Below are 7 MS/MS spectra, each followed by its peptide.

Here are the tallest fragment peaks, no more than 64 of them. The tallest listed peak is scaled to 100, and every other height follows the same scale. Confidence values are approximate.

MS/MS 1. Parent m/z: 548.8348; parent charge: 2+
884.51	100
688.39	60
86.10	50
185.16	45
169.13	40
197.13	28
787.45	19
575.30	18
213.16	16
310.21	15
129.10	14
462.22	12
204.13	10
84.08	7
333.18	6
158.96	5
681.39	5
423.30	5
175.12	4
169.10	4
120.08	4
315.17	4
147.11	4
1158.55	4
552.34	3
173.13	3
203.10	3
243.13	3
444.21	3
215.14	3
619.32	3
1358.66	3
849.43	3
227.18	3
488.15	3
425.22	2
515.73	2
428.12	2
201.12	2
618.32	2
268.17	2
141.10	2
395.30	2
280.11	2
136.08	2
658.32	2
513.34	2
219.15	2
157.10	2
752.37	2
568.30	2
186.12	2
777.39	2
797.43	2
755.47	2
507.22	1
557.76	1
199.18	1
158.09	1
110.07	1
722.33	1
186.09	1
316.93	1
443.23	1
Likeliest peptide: IVPVLIEEGK [99%]
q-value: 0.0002
Fragment annotation:
884.51	100 <y8>
688.39	60 <y6>
86.10	50 <immonium L/I>
185.16	45 <a2>
169.13	40 <internal-VP-CO>
197.13	28 <internal-VP>
787.45	19 <y7>
575.30	18 <y5>
213.16	16 <b2>
310.21	15 <b3>
129.10	14 <y1-H2O>
462.22	12 <y4>
204.13	10 <y2>
84.08	7 <immonium K-NH3>
333.18	6 <y3>
158.96	5 <?>
681.39	5 <?>
423.30	5 <internal-PVLI>
175.12	4 <?>
169.10	4 <?>
120.08	4 <?>
315.17	4 <y3-H2O>
147.11	4 <y1>
1158.55	4 <?>
552.34	3 <internal-PVLIE>
173.13	3 <?>
203.10	3 <?>
243.13	3 <internal-IE>
444.21	3 <y4-H2O>
215.14	3 <internal-IE-CO>
619.32	3 <?>
1358.66	3 <?>
849.43	3 <?>
227.18	3 <internal-LI>
488.15	3 <?>
425.22	2 <?>
515.73	2 <?>
428.12	2 <?>
201.12	2 <?>
618.32	2 <?>
268.17	2 <?>
141.10	2 <?>
395.30	2 <?>
280.11	2 <?>
136.08	2 <?>
658.32	2 <?>
513.34	2 <?>
219.15	2 <?>
157.10	2 <?>
752.37	2 <?>
568.30	2 <?>
186.12	2 <y2-H2O>
777.39	2 <?>
797.43	2 <?>
755.47	2 <?>
507.22	1 <?>
557.76	1 <?>
199.18	1 <internal-LI-CO>
158.09	1 <?>
110.07	1 <?>
722.33	1 <?>
186.09	1 <?>
316.93	1 <?>
443.23	1 <?>

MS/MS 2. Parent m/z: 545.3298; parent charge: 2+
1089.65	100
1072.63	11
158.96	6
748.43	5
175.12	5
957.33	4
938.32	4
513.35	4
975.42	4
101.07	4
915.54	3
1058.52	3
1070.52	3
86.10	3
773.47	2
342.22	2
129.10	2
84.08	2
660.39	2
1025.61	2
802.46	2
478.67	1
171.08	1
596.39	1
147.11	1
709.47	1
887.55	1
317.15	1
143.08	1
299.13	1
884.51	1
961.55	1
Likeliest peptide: KGRPSYILR [90%]
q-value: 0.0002
Fragment annotation:
1089.65	100 <prec>
1072.63	11 <?>
158.96	6 <?>
748.43	5 <y6>
175.12	5 <y1>
957.33	4 <?>
938.32	4 <?>
513.35	4 <?>
975.42	4 <?>
101.07	4 <?>
915.54	3 <b8>
1058.52	3 <?>
1070.52	3 <?>
86.10	3 <immonium L/I>
773.47	2 <?>
342.22	2 <b3>
129.10	2 <?>
84.08	2 <immonium K-NH3>
660.39	2 <?>
1025.61	2 <?>
802.46	2 <b7>
478.67	1 <?>
171.08	1 <?>
596.39	1 <?>
147.11	1 <?>
709.47	1 <?>
887.55	1 <a8>
317.15	1 <?>
143.08	1 <?>
299.13	1 <?>
884.51	1 <?>
961.55	1 <y8>

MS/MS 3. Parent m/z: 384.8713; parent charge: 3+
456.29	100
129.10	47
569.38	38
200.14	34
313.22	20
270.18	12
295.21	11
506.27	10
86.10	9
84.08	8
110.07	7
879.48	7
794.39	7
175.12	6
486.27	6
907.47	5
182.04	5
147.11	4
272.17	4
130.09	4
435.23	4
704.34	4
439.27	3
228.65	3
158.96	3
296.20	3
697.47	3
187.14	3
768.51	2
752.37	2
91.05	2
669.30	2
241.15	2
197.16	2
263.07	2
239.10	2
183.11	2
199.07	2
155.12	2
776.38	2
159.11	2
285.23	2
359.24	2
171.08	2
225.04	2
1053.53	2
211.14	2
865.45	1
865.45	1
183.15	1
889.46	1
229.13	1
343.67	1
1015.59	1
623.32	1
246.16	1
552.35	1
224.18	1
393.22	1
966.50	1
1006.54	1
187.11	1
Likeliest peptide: VSTIEHPQGGK [90%]
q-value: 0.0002
Fragment annotation:
456.29	100 <?>
129.10	47 <y1-H2O>
569.38	38 <?>
200.14	34 <?>
313.22	20 <?>
270.18	12 <?>
295.21	11 <?>
506.27	10 <?>
86.10	9 <immonium L/I>
84.08	8 <immonium K-NH3>
110.07	7 <immonium H>
879.48	7 <?>
794.39	7 <?>
175.12	6 <?>
486.27	6 <y5>
907.47	5 <?>
182.04	5 <?>
147.11	4 <y1>
272.17	4 <?>
130.09	4 <y1-NH3>
435.23	4 <?>
704.34	4 <?>
439.27	3 <?>
228.65	3 <?>
158.96	3 <?>
296.20	3 <?>
697.47	3 <?>
187.14	3 <?>
768.51	2 <?>
752.37	2 <y7>
91.05	2 <?>
669.30	2 <?>
241.15	2 <?>
197.16	2 <?>
263.07	2 <?>
239.10	2 <?>
183.11	2 <?>
199.07	2 <?>
155.12	2 <?>
776.38	2 <?>
159.11	2 <a2>
285.23	2 <?>
359.24	2 <?>
171.08	2 <?>
225.04	2 <?>
1053.53	2 <y10>
211.14	2 <?>
865.45	1 <y8>
865.45	1 <?>
183.15	1 <?>
889.46	1 <?>
229.13	1 <?>
343.67	1 <?>
1015.59	1 <?>
623.32	1 <y6>
246.16	1 <?>
552.35	1 <?>
224.18	1 <?>
393.22	1 <?>
966.50	1 <y9>
1006.54	1 <?>
187.11	1 <b2>

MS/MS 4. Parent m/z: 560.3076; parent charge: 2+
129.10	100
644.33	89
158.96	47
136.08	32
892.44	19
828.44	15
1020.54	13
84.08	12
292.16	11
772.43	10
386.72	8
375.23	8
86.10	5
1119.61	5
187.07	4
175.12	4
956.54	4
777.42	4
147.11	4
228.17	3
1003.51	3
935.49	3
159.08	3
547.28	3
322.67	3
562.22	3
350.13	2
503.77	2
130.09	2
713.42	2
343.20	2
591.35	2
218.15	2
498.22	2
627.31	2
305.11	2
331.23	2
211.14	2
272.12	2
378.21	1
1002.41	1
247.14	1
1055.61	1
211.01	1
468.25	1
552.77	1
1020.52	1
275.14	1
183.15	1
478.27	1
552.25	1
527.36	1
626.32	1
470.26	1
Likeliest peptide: VKDADLM[Oxidation]IAK [90%]
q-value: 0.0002
Fragment annotation:
129.10	100 <y1-H2O>
644.33	89 <?>
158.96	47 <?>
136.08	32 <?>
892.44	19 <y8>
828.44	15 <y8-CH4SO>
1020.54	13 <y9>
84.08	12 <immonium K-NH3>
292.16	11 <?>
772.43	10 <?>
386.72	8 <?>
375.23	8 <?>
86.10	5 <immonium L/I>
1119.61	5 <prec>
187.07	4 <?>
175.12	4 <?>
956.54	4 <y9-CH4SO>
777.42	4 <y7>
147.11	4 <y1>
228.17	3 <b2>
1003.51	3 <y9-NH3>
935.49	3 <?>
159.08	3 <?>
547.28	3 <?>
322.67	3 <?>
562.22	3 <?>
350.13	2 <?>
503.77	2 <?>
130.09	2 <y1-NH3>
713.42	2 <y7-CH4SO>
343.20	2 <b3>
591.35	2 <y5>
218.15	2 <y2>
498.22	2 <?>
627.31	2 <?>
305.11	2 <?>
331.23	2 <y3>
211.14	2 <b2-NH3>
272.12	2 <?>
378.21	1 <?>
1002.41	1 <?>
247.14	1 <?>
1055.61	1 <?>
211.01	1 <?>
468.25	1 <?>
552.77	1 <?>
1020.52	1 <?>
275.14	1 <?>
183.15	1 <?>
478.27	1 <y4>
552.25	1 <?>
527.36	1 <y5-CH4SO>
626.32	1 <?>
470.26	1 <?>

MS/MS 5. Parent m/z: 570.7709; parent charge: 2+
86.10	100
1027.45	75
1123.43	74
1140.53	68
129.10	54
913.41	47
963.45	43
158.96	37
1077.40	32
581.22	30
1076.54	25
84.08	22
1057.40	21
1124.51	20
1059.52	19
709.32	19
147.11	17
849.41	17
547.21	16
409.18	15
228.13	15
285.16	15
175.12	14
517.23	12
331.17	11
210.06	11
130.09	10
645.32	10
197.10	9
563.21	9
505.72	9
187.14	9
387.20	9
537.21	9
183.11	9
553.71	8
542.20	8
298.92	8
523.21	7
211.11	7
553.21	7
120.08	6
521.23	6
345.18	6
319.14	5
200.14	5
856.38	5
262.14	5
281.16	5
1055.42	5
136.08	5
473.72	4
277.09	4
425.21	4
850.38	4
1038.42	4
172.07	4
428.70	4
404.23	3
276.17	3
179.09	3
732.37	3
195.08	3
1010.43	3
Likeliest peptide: INGFKGDM[Oxidation]DK [99%]
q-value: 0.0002
Fragment annotation:
86.10	100 <immonium L/I>
1027.45	75 <y9>
1123.43	74 <?>
1140.53	68 <prec>
129.10	54 <y1-H2O>
913.41	47 <y8>
963.45	43 <y9-CH4SO>
158.96	37 <?>
1077.40	32 <?>
581.22	30 <y5>
1076.54	25 <?>
84.08	22 <immonium K-NH3>
1057.40	21 <?>
1124.51	20 <?>
1059.52	19 <?>
709.32	19 <y6>
147.11	17 <y1>
849.41	17 <y8-CH4SO>
547.21	16 <?>
409.18	15 <y3>
228.13	15 <b2>
285.16	15 <b3>
175.12	14 <?>
517.23	12 <?>
331.17	11 <?>
210.06	11 <?>
130.09	10 <y1-NH3>
645.32	10 <y6-CH4SO>
197.10	9 <?>
563.21	9 <y5-H2O>
505.72	9 <y9-NH3++>
187.14	9 <?>
387.20	9 <?>
537.21	9 <?>
183.11	9 <?>
553.71	8 <?>
542.20	8 <?>
298.92	8 <?>
523.21	7 <?>
211.11	7 <b2-NH3>
553.21	7 <?>
120.08	6 <immonium F>
521.23	6 <?>
345.18	6 <y3-CH4SO>
319.14	5 <internal-NGF>
200.14	5 <a2>
856.38	5 <y7>
262.14	5 <y2>
281.16	5 <?>
1055.42	5 <?>
136.08	5 <?>
473.72	4 <?>
277.09	4 <?>
425.21	4 <?>
850.38	4 <?>
1038.42	4 <?>
172.07	4 <?>
428.70	4 <y7++>
404.23	3 <?>
276.17	3 <?>
179.09	3 <?>
732.37	3 <b7>
195.08	3 <?>
1010.43	3 <?>

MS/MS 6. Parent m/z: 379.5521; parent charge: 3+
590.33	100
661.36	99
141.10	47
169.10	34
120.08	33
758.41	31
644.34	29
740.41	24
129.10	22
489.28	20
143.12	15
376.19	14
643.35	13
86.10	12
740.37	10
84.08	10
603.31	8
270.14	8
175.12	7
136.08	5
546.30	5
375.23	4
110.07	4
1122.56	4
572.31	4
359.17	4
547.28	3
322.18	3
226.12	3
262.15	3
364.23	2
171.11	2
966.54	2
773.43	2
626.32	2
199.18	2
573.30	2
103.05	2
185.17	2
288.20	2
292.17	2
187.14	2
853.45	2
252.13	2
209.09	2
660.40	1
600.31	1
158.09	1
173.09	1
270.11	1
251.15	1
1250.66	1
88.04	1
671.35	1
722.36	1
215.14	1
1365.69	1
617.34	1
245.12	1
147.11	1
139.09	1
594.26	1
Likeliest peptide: GILLHGPSGTGK [90%]
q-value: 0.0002
Fragment annotation:
590.33	100 <?>
661.36	99 <?>
141.10	47 <?>
169.10	34 <?>
120.08	33 <?>
758.41	31 <?>
644.34	29 <?>
740.41	24 <?>
129.10	22 <y1-H2O>
489.28	20 <?>
143.12	15 <a2>
376.19	14 <?>
643.35	13 <?>
86.10	12 <immonium L/I>
740.37	10 <y8>
84.08	10 <immonium K-NH3>
603.31	8 <y7>
270.14	8 <?>
175.12	7 <?>
136.08	5 <?>
546.30	5 <?>
375.23	4 <?>
110.07	4 <immonium H>
1122.56	4 <?>
572.31	4 <?>
359.17	4 <?>
547.28	3 <?>
322.18	3 <?>
226.12	3 <?>
262.15	3 <?>
364.23	2 <?>
171.11	2 <b2>
966.54	2 <y10>
773.43	2 <?>
626.32	2 <?>
199.18	2 <?>
573.30	2 <?>
103.05	2 <?>
185.17	2 <?>
288.20	2 <?>
292.17	2 <?>
187.14	2 <?>
853.45	2 <y9>
252.13	2 <?>
209.09	2 <?>
660.40	1 <?>
600.31	1 <?>
158.09	1 <?>
173.09	1 <y4-NH3++>
270.11	1 <?>
251.15	1 <?>
1250.66	1 <?>
88.04	1 <?>
671.35	1 <?>
722.36	1 <y8-H2O>
215.14	1 <?>
1365.69	1 <?>
617.34	1 <?>
245.12	1 <?>
147.11	1 <y1>
139.09	1 <?>
594.26	1 <?>

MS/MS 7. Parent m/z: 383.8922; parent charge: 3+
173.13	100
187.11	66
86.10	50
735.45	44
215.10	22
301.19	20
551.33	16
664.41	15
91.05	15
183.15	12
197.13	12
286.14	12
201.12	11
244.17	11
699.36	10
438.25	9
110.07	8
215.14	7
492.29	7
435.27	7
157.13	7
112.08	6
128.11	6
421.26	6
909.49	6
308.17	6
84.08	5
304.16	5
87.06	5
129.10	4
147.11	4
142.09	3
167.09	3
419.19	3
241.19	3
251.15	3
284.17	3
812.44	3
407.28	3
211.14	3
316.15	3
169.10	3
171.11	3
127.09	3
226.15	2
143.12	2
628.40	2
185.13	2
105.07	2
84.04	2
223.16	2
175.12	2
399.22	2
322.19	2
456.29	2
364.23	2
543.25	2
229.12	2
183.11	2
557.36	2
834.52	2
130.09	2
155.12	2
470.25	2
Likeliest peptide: VTKTAIDVFR [90%]
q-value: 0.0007
Fragment annotation:
173.13	100 <a2>
187.11	66 <?>
86.10	50 <immonium L/I>
735.45	44 <?>
215.10	22 <?>
301.19	20 <internal-KTA>
551.33	16 <?>
664.41	15 <?>
91.05	15 <?>
183.15	12 <?>
197.13	12 <?>
286.14	12 <?>
201.12	11 <b2>
244.17	11 <?>
699.36	10 <?>
438.25	9 <?>
110.07	8 <?>
215.14	7 <?>
492.29	7 <?>
435.27	7 <?>
157.13	7 <?>
112.08	6 <?>
128.11	6 <?>
421.26	6 <y3>
909.49	6 <?>
308.17	6 <?>
84.08	5 <immonium K-NH3>
304.16	5 <?>
87.06	5 <?>
129.10	4 <?>
147.11	4 <?>
142.09	3 <?>
167.09	3 <?>
419.19	3 <?>
241.19	3 <?>
251.15	3 <?>
284.17	3 <?>
812.44	3 <?>
407.28	3 <?>
211.14	3 <?>
316.15	3 <?>
169.10	3 <?>
171.11	3 <?>
127.09	3 <?>
226.15	2 <?>
143.12	2 <?>
628.40	2 <?>
185.13	2 <?>
105.07	2 <?>
84.04	2 <?>
223.16	2 <?>
175.12	2 <y1>
399.22	2 <internal-AIDV>
322.19	2 <y2>
456.29	2 <?>
364.23	2 <?>
543.25	2 <?>
229.12	2 <?>
183.11	2 <b2-H2O>
557.36	2 <?>
834.52	2 <?>
130.09	2 <?>
155.12	2 <?>
470.25	2 <?>

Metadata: Organism: Candidatus Nitrosocaldus cavascurensis. The study investigates the subunit composition of the archaeal ammonia monooxygenase (AMO) complex using blue-native PAGE complexome profiling of membrane protein complexes. This dataset covers the thermophilic ammonia-oxidizing archaeon Nitrosocaldus cavascurensis, grown as a bioreactor batch culture; selected gel bands from one membrane preparation were analysed by mass spectrometry. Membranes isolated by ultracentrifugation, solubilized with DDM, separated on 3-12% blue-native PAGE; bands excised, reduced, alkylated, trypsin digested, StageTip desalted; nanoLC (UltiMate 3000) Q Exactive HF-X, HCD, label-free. The peptides result from digestion with trypsin. Processing: isotope clusters collapsed and converted to charge 1; other peaks left as measured.